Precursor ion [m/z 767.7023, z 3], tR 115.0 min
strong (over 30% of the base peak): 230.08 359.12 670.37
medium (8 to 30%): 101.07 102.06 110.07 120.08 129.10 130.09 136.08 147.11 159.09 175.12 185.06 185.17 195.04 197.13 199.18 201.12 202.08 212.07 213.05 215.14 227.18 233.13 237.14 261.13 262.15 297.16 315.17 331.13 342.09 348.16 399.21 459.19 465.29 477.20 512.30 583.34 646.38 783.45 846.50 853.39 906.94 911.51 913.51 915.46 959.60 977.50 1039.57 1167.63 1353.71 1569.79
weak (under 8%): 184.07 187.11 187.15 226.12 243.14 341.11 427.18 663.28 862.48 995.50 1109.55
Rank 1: DNELPYSEWQQQISALHSR - high, 99%
Modified residues: none
Chemical formula: C100H149N29O34
Calculated mass: 2300.0822 Da
Mass error: +1.3 ppm
Protein: Acetyl-CoA carboxylase (ACC1, A0A1D8PRR7)
Location: 875-893
Precursor neutral mass: 2300.085 Da
Residues the ladder does not order: D1-N2, P5-Y6, S7-E8
Ions assigned: 101.07 = Imm-Q, 102.06 = Imm-E, 110.07 = Imm-H, 136.08 = Imm-Y, 159.09 = Imm-W, 175.12 = y1, 201.12 = int(IS), 202.08 = a2, 212.07 = b2-H2O, 213.05 = b2-NH3, 215.14 = int(EL-CO), 230.08 = b2, 233.13 = int(PY-CO), 243.14 = int(EL), 261.13 = int(PY), 262.15 = y2, 331.13 = a3, 341.11 = b3-H2O, 342.09 = b3-NH3, 348.16 = int(PYS), 359.12 = b3, 399.21 = y3, 477.20 = int(PYSE), 512.30 = y4, 583.34 = y5, 663.28 = int(PYSEW), 670.37 = y6, 783.45 = y7, 906.94 = y15-NH3²⁺, 911.51 = y8, 915.46 = y15²⁺, 1039.57 = y9, 1167.63 = y10, 1353.71 = y11, 1569.79 = y13

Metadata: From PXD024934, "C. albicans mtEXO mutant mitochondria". In terms of species, the sample is from Candida albicans. The study examines how loss of the main mitochondrial RNA-degrading complex (mtEXO) changes the mitochondrial proteome of Candida albicans. Proteins from mitochondria isolated from mutant and control strains were compared by LC-MS/MS. Sample details: material: isolated mitochondria; extract: FASP trypsin digest. The peptides come from proteins digested with trypsin. Spectra were acquired by HCD fragmentation; the instrument was LTQ Orbitrap Elite.